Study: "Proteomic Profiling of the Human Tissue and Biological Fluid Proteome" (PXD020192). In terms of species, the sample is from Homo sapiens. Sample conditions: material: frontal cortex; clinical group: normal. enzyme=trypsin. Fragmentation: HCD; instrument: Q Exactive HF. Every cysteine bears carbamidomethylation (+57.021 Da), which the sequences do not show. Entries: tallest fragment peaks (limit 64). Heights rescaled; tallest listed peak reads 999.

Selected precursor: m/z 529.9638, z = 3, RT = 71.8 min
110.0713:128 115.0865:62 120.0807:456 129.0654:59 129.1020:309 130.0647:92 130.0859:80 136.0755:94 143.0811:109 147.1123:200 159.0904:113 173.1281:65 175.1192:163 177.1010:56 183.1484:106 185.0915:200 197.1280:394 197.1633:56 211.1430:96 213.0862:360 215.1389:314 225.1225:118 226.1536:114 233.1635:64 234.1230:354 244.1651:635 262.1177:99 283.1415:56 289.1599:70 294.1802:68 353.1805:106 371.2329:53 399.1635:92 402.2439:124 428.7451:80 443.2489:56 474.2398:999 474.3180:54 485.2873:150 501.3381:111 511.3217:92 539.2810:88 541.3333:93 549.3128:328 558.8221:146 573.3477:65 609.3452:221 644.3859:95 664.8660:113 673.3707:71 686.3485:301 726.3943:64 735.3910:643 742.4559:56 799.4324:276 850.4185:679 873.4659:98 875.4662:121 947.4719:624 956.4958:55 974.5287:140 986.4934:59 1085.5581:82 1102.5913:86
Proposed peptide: ELQTFIDRLEVPK 0.99
Theoretical neutral mass: 1586.8668 Da
Share of listed intensity explained: 28%
Organism: Homo sapiens
Observed mass: 1586.870 Da
Stretches of unproven order: E1-L2, R8-V11
Labelled peaks: 120.0807 (imm F) | 129.1020 (y1-H2O) | 130.0859 (y1-NH3) | 147.1123 (y1) | 215.1389 (a2) | 225.1225 (b2-H2O) | 226.1536 (y2-H2O) | 244.1651 (y2) | 353.1805 (b3-H2O) | 371.2329 (y6(2+)) | 428.7451 (y7(2+)) | 485.2873 (y8(2+)) | 558.8221 (y9(2+)) | 609.3452 (y10(2+)) | 664.8660 (y11-NH3(2+)) | 673.3707 (y11(2+)) | 986.4934 (b8-NH3)
Probably co-isolated: IPDWFLNR [z=2] - 175.1192 (y1) | 211.1430 (b2) | 289.1599 (y2) | 402.2439 (y3) | 549.3128 (y4) | 735.3910 (y5) | 850.4185 (y6) | 947.4719 (y7)